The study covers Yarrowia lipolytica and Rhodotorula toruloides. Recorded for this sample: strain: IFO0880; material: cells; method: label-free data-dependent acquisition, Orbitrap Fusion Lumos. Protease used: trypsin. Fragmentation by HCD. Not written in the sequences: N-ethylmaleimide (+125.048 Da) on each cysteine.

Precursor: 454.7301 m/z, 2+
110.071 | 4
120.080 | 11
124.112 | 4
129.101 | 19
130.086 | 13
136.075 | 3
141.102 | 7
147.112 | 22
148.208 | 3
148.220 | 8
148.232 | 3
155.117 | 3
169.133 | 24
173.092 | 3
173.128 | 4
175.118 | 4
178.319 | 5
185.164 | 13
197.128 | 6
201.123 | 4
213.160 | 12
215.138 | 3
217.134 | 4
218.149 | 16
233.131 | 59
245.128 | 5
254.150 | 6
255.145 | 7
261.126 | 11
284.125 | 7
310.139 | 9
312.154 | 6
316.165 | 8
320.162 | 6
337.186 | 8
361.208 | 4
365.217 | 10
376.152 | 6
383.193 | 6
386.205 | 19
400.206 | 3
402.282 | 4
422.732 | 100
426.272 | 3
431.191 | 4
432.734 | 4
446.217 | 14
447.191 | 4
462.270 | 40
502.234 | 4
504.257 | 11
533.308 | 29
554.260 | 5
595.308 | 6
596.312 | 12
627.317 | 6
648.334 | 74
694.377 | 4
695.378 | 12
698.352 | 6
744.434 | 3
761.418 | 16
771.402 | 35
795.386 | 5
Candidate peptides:
  M[Oxidation]LDAPFAK, confident
Elemental formula: C41H65N9O12S; Theoretical neutral mass: 907.4473 Da; Explained intensity: 65%; Cleavages seen: 7 of 7; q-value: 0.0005; Residues whose order the peaks leave open: none
Assigned peaks: 120.08: imm(F); 129.10: y1-H2O; 130.09: y1-NH3; 147.11: y1; 197.13: b2-CH4SO; 201.12: y2-NH3; 217.13: int. PF-CO; 218.15: y2; 233.13: a2; 245.13: int. PF; 261.13: b2; 284.13: int. DAP; 312.15: b3-CH4SO; 316.17: int. APF; 365.22: y3; 376.15: b3; 383.19: b4-CH4SO; 422.73: parent-CH4SO++; 431.19: int. DAPF; 446.22: parent-NH3++; 447.19: b4; 462.27: y4; 533.31: y5; 627.32: b6-CH4SO; 648.33: y6; 698.35: b7-CH4SO; 761.42: y7